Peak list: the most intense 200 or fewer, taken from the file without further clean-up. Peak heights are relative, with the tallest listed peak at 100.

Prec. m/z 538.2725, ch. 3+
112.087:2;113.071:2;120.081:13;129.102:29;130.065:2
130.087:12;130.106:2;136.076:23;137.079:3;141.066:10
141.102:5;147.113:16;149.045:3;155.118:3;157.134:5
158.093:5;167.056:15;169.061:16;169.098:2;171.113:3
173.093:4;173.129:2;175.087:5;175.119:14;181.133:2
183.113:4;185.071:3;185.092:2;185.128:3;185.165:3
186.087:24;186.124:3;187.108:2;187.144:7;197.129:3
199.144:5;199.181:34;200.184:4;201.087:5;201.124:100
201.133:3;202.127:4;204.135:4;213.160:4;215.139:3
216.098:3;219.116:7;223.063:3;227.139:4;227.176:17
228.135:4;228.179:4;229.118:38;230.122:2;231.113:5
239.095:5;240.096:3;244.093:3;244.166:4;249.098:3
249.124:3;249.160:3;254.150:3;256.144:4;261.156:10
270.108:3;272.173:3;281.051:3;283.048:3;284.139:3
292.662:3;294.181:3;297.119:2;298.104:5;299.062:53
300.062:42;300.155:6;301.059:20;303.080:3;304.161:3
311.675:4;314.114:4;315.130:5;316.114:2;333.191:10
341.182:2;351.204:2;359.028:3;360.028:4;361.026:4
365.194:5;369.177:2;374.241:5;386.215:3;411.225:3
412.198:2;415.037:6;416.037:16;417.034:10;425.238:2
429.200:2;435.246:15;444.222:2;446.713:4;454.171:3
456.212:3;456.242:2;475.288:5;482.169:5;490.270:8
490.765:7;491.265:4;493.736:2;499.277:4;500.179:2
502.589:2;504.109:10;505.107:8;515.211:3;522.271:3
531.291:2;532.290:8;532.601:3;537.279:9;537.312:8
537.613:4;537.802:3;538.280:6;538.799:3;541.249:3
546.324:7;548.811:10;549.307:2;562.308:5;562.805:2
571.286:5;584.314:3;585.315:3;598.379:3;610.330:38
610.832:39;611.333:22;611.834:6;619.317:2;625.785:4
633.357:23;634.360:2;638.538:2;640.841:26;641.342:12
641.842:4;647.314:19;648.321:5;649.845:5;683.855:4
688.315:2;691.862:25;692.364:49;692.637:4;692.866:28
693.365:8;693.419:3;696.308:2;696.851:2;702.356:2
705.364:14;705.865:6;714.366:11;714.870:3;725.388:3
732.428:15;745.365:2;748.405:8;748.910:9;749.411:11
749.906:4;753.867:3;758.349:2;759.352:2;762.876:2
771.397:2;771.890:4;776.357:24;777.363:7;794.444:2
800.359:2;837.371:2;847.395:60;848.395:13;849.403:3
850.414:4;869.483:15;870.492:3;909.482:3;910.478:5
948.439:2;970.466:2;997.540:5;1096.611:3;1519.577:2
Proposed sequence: ANEW[Oxidation]VQHVSATLGGK, probability 0.90
Mods: oxidation on W4 | Mass error: -3.0 ppm | Bond coverage: 14 of 14 | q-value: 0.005 | Observed mass: 1611.796 Da | Stretches of unproven order: none
Assignments: 129.102 y1-18, 640.841 y12-18(2+), 186.087 b2, 633.357 y7, 169.061 b2-17, 147.113 y1, 732.428 y8, 435.246 y9(2+), 869.483 y9, 705.364 y13-18(2+), 130.087 y1-17, 641.342 y12-18(2+) 13C, 714.366 y13(2+), 548.811 y11(2+), 261.156 y3, 490.270 y10-18(2+), 490.765 y10-17(2+), 546.324 y6, 705.865 y13-18(2+) 13C, 315.130 b3, 374.241 y4, 997.540 y10, 475.288 y5, 365.194 internal-VQH, 649.845 y12(2+), 298.104 b3-17, 158.093 a2, 204.135 y2, 228.135 internal-LGG, 499.277 y10(2+), 491.265 y10-17(2+) 13C, 641.842 y12-18(2+) 13C2, 532.601 prec-17(3+), 714.870 y13(2+) 13C, 1096.611 y11, 186.124 y2-18, 870.492 y9 13C, 762.876 y14-17(2+), 130.106 y1-18 13C, 771.397 y14(2+), 500.179 b4-17, 187.108 y2-17, 634.360 y7 13C, 297.119 b3-18

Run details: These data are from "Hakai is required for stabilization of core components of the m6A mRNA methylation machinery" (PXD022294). Sampled organism(s): Drosophila melanogaster. Conditions of this sample: strain: S2R+; material: cells; genotype: control knockdown (lacZ dsRNA). Proteolysis was carried out with trypsin. Note that the data were acquired on Q Exactive Plus with HCD fragmentation.